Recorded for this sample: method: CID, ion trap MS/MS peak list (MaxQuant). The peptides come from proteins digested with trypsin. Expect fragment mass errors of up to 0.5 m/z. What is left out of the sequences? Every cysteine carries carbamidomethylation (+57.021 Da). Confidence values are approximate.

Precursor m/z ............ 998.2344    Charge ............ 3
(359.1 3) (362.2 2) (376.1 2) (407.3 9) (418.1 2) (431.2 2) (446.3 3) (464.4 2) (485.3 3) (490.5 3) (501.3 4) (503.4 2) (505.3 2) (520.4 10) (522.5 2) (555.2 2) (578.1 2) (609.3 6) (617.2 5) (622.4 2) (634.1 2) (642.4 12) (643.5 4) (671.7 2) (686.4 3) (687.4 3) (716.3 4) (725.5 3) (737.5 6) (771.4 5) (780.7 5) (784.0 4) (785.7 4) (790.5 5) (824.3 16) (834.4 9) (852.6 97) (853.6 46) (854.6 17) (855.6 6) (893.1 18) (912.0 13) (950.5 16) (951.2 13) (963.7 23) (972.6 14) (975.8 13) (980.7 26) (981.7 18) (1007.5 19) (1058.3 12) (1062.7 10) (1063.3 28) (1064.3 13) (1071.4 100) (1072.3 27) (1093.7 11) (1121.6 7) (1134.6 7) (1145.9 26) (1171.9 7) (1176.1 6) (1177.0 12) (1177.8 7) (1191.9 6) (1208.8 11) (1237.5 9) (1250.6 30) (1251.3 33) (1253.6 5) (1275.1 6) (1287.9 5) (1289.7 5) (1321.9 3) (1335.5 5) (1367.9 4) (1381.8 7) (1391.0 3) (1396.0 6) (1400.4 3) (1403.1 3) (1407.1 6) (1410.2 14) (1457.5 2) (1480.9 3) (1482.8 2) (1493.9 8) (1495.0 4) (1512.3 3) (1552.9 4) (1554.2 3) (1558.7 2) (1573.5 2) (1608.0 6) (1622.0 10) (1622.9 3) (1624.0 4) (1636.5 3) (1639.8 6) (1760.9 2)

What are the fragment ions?
y4 = 446.3, y6 = 642.4, y8 = 852.6, y9 = 980.7, y10 = 1093.7, y11 = 1208.8, y12 = 1321.9, y22^2+ = 1237.5, y25^2+ = 1407.1, b3 = 407.3, b4 = 520.4, b9 = 1134.6, b13 = 1558.7, b15^2+ = 893.1, b16^2+ = 950.5, b17^2+ = 1007.5, b18^2+ = 1071.4, b25^2+ = 1410.2, y7-H2O = 737.5, y8-H2O = 834.4, y6 iso1 = 643.5, y8 iso1 = 853.6, y9 iso1 = 981.7

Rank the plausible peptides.
[Carbamyl]-HLILPEKYPPPTELLDLQPLPVSALR - very likely, 85%

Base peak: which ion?
mz=1071.4; ion=b18^2+; description=the first 18 residues (HLILPEKYPPPTELLDLQ), charge 2+

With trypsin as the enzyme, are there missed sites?
Yes; the enzyme missed 1, after K7.

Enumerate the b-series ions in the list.
b3, b4, b9, b13, b15, b16, b17, b18 and b25.